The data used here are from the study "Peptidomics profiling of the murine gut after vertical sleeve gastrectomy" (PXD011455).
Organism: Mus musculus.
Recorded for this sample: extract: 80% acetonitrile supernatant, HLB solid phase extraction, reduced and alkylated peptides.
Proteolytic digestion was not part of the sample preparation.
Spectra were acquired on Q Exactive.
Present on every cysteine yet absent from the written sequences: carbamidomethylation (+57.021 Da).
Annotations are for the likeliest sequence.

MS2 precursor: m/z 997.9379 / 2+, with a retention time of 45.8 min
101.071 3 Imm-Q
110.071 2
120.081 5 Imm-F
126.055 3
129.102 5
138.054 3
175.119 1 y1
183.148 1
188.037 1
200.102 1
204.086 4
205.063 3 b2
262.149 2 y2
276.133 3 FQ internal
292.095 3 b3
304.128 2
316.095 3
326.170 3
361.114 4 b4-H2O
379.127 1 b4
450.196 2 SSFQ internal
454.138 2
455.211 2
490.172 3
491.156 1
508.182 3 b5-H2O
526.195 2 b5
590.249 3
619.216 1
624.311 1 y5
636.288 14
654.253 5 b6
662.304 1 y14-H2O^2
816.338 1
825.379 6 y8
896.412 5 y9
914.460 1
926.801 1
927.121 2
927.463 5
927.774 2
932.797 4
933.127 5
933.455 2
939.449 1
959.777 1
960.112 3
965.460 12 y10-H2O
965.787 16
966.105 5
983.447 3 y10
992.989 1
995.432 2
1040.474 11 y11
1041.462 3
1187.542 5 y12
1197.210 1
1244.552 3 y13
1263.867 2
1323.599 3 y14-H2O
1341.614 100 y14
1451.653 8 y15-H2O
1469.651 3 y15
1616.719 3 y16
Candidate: GM[Oxidation]SSFQPGFGSAGGSNTFSR
Conf.: 0.99
Other possibilities: n/a
Elemental formula: C84H123N25O30S | Theoretical neutral mass: 1993.8588 Da | Error: +1.2 ppm | Share of listed intensity explained: 64% | Organism: Mus musculus | Measured neutral mass: 1993.861 Da | Order not fixed by the main ion series: G1-M2, G13-S15, N16-F18